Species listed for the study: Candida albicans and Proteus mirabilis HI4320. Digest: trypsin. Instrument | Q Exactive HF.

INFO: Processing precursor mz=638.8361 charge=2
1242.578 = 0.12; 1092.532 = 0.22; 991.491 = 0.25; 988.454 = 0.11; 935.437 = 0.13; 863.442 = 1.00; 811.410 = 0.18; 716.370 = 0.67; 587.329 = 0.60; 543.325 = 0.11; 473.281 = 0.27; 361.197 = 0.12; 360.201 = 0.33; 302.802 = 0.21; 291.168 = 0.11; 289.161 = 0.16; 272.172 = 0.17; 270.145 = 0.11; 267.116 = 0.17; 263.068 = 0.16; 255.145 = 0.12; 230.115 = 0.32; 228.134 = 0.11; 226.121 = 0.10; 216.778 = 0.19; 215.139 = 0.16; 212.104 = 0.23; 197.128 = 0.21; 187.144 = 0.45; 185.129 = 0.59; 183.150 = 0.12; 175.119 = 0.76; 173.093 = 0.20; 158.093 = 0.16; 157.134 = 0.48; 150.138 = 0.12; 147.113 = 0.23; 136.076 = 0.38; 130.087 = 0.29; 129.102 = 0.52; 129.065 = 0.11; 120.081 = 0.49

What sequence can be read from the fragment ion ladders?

A precursor at m/z 638.8361 with charge 2+ means a neutral mass of 1275.658 Da.

y ladder as read from the C-terminus, with water plus a proton (19.018) as the base:
y1 175.119: +156.101 = R
y2 289.161: +114.042 = N
y3 360.201: +71.040 = A
y4 473.281: +113.080 = L/I
y5 587.329: +114.048 = N
y6 716.370: +129.041 = E
y7 863.442: +147.072 = F
y8 991.491: +128.049 = Q
y9 1092.532: +101.041 = T
The whole peptide (MH+) lies 184.13 above the last y ion, matching a gap consistent with A + L/I

Sequence with mass gaps: [gap 184.13]TQFENLANR. Each L may be isoleucine.

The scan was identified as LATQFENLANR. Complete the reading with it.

184.13 = LA (calculated 184.121)
Its calculated mass is 1275.657 Da, and the precursor gives 1275.658.

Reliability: high
Peak identities: 863.44: y7+, 175.12: y1+, 716.37: y6+, 587.33: y5+, 185.13: b2+, 120.08: imm(F), 157.13: a2+, 360.20: y3+, 230.12: TQ internal, 473.28: y4+, 991.49: y8+, 212.10: TQ-H2O internal, 1092.53: y9+, 173.09: AT internal, 158.09: y1-NH3+, 289.16: y2+, 228.13: NL internal